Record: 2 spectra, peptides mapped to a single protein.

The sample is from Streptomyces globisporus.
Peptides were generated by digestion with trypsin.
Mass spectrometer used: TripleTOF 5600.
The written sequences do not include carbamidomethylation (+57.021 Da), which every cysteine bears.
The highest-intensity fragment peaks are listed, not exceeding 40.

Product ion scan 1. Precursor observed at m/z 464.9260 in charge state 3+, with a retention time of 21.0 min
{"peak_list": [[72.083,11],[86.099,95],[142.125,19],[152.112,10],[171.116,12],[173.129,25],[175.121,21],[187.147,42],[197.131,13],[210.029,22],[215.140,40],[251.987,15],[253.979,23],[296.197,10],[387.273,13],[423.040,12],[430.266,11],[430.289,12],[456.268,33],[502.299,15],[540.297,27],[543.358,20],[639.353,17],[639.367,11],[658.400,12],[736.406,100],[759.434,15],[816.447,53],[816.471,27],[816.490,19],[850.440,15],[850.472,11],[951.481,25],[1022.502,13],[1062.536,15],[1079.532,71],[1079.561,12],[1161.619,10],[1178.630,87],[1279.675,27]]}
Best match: LTVGATNPHDVLR, probability 99%
Ion assignments:
| m/z | ion |
|---|---|
| 175.12 | y1 |
| 387.27 | y3 |
| 502.30 | y4 |
| 639.35 | y5 |
| 736.41 | y6 |
| 850.44 | y7 |
| 1079.56 | y10 |
| 1178.63 | y11 |
| 1279.68 | y12 |
| 215.14 | b2 |
| 1062.54 | y10-NH3 |
| 1161.62 | y11-NH3 |
| 197.13 | b2-H2O |
| 296.20 | b3-H2O |
| 187.15 | a2 |
| 72.08 | imm V |
| 86.10 | imm L/I |

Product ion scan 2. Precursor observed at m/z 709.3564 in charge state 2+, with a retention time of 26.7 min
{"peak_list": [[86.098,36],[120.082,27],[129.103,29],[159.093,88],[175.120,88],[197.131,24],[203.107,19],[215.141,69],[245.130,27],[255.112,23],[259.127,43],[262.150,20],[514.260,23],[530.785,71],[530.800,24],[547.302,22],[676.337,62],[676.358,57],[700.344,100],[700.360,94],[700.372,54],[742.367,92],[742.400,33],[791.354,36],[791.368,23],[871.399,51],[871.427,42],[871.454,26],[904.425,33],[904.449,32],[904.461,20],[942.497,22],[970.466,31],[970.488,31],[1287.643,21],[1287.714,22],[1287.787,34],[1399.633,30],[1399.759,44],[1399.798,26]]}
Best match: EIDRLDEVWSR, probability 99%
Ion assignments:
| m/z | ion |
|---|---|
| 175.12 | y1 |
| 262.15 | y2 |
| 547.30 | y4 |
| 676.34 | y5 |
| 791.37 | y6 |
| 904.45 | y7 |
| 530.79 | y8++ |
| 514.26 | b4 |
| 742.37 | b6 |
| 871.43 | b7 |
| 970.49 | b8 |
| 215.14 | a2 |
| 700.34 | precursor-H2O++ |
| 86.10 | imm L/I |
| 159.09 | imm W |

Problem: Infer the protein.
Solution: DNA-directed RNA polymerase subunit beta' (rpoC, A0A423V2V0).

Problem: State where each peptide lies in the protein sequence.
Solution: EIDRLDEVWSR (215-225), LTVGATNPHDVLR (1094-1106).

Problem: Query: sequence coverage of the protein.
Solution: 2% (24 of 1299 residues).